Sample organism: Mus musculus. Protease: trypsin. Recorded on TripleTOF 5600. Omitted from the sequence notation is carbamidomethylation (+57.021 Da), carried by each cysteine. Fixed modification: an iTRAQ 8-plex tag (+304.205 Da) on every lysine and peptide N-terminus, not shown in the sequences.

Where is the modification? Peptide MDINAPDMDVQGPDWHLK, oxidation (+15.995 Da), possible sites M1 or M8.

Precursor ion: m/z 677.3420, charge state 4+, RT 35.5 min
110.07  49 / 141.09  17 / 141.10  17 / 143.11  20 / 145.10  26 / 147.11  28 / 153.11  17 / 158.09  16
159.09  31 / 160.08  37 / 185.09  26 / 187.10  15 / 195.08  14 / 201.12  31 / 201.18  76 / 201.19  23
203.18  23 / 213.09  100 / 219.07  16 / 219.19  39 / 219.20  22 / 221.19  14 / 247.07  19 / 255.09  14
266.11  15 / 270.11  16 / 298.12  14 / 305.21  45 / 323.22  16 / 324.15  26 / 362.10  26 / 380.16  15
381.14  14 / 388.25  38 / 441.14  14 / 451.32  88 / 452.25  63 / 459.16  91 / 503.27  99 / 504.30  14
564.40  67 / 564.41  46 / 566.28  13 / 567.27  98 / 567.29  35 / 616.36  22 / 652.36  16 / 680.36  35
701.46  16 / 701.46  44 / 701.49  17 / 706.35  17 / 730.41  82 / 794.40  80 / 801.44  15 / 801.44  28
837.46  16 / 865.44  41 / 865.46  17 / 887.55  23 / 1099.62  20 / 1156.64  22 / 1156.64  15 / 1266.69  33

What is seen for b(1) at 452.25, b(2) at 567.27 and b(4) at 794.40 fits M1 and does not fit M8. The answer is M1, corresponding to M[Oxidation]DINAPDMDVQGPDWHLK.

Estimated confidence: confident, 99%
Annotation:
mz,ion
110.07,immonium H
159.09,immonium W
270.11,GPD internal
305.21,cleaved tag
362.10,DMD internal
451.32,y(1)
452.25,b(1)
459.16,PDMD internal
503.27,b(2)-CH4SO
564.40,y(2)
567.27,b(2)
616.36,b(3)-CH4SO
652.36,a(3)
680.36,b(3)
701.46,y(3)
730.41,b(4)-CH4SO
794.40,b(4)
801.44,b(5)-CH4SO
865.44,b(5)
887.55,y(4)
1099.62,y(6)
1156.64,y(7)
1266.69,y(8)-H2O